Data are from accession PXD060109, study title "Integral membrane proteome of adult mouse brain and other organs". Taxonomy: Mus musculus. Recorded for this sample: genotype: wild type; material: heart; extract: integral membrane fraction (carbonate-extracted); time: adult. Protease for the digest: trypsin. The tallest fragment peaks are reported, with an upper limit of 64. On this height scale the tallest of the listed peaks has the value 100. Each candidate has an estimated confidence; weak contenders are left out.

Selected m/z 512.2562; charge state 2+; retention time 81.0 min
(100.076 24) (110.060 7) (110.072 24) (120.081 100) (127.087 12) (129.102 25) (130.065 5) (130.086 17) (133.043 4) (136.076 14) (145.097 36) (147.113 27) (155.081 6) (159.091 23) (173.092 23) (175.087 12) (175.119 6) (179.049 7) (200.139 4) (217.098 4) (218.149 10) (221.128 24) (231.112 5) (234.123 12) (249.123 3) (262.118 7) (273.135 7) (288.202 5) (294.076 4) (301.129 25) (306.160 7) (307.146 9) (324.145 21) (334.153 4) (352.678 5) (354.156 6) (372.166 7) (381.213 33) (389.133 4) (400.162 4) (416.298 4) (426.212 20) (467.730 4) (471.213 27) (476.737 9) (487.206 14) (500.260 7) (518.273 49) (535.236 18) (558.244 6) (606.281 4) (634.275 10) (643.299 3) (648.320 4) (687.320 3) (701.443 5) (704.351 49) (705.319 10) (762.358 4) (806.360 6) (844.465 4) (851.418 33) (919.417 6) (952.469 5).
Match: ATFWHYAK
ID confidence: very strong
Modified residues: none
Mass error: +0.4 ppm
Explained intensity: 78%
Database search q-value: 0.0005
Protein's organism: Mus musculus
Precursor neutral mass: 1022.498 Da
Peptide ends: one end was not made by the enzyme
Ion assignments: y_1+ = 147.113 | y_2+ = 218.149 | y_3+ = 381.213 | y_4+ = 518.273 | y_5+ = 704.351 | y_5++ = 352.678 | y_6+ = 851.418 | y_6++ = 426.212 | y_7+ = 952.469 | y_7++ = 476.737 | b_2+ = 173.092 | b_5+ = 643.299 | b_6+ = 806.360 | y_1-H2O+ = 129.102 | y_1-NH3+ = 130.086 | y_2-H2O+ = 200.139 | y_4-H2O+ = 500.260 | y_5-NH3+ = 687.320 | y_7-H2O++ = 467.730 | b_2-H2O+ = 155.081 | a_2+ = 145.097 | internal TF-CO = 221.128 | internal TF-H2O = 231.112 | internal TF = 249.123 | internal HY-CO = 273.135 | internal HY = 301.129 | internal FW-CO = 306.160 | internal WH = 324.145 | internal FW = 334.153 | internal HYA = 372.166 | internal FWH = 471.213 | internal WHY = 487.206 | internal WHYA = 558.244 | internal FWHY = 634.275 | immonium H = 110.072 | immonium F = 120.081 | immonium Y = 136.076 | immonium W = 159.091